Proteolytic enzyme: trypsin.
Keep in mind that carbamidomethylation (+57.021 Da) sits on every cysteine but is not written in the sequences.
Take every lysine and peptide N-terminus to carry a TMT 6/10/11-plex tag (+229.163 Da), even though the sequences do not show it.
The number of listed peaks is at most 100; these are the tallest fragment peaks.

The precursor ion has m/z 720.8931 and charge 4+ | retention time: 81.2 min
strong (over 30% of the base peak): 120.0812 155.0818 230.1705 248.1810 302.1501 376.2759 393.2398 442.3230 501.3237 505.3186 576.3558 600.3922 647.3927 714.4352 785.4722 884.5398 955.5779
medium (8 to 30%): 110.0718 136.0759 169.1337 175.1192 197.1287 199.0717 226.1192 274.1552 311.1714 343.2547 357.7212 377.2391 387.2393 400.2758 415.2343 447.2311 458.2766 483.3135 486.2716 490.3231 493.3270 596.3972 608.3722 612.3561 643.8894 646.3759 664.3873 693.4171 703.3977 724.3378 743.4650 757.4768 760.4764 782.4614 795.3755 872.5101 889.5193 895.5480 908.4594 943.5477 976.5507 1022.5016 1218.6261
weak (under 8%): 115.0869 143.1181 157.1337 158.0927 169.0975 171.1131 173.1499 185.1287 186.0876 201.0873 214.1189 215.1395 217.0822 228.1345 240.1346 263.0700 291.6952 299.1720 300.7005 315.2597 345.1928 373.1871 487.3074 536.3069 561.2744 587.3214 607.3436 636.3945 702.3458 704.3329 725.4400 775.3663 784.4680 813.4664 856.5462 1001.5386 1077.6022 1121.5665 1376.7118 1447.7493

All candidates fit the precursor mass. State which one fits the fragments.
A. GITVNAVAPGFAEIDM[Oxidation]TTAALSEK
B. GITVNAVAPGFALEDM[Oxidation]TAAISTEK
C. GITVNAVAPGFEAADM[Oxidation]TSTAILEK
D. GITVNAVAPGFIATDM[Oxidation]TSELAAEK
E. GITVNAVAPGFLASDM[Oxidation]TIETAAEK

The answer is GITVNAVAPGFIATDM[Oxidation]TSELAAEK, option D. The matched b and y ions number 9 for A, 9 for B, 9 for C, 15 for D and 11 for E.

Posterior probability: 98%
Assignments: 376.2759 y1+ | 505.3186 y2+ | 576.3558 y3+ | 647.3927 y4+ | 760.4764 y5+ | 889.5193 y6+ | 976.5507 y7+ | 1077.6022 y8+ | 400.2758 b2+ | 501.3237 b3+ | 600.3922 b4+ | 714.4352 b5+ | 785.4722 b6+ | 884.5398 b7+ | 955.5779 b8+ | 487.3074 y2-H2O+ | 1376.7118 y11-CH4SO+ | 1447.7493 y12-CH4SO+ | 483.3135 b3-H2O+ | 757.4768 a6+ | 856.5462 a7+ | 143.1181 internal AV-CO | 155.0818 internal PG | 157.1337 internal IA-CO | 158.0927 internal NA-CO | 169.0975 internal AP | 171.1131 internal AV | 185.1287 internal IA | 186.0876 internal NA | 197.1287 internal IT-H2O | 199.0717 internal TD-H2O | 201.0873 internal AE | 214.1189 internal VN | 215.1395 internal IT | 217.0822 internal TD | 226.1192 internal APG | 263.0700 internal DM[Oxidation] | 302.1501 internal PGF | 373.1871 internal APGF | 415.2343 internal PGFI | 486.2716 internal PGFIA | 587.3214 internal PGFIAT | 120.0812 imm F | 230.1705 tag ion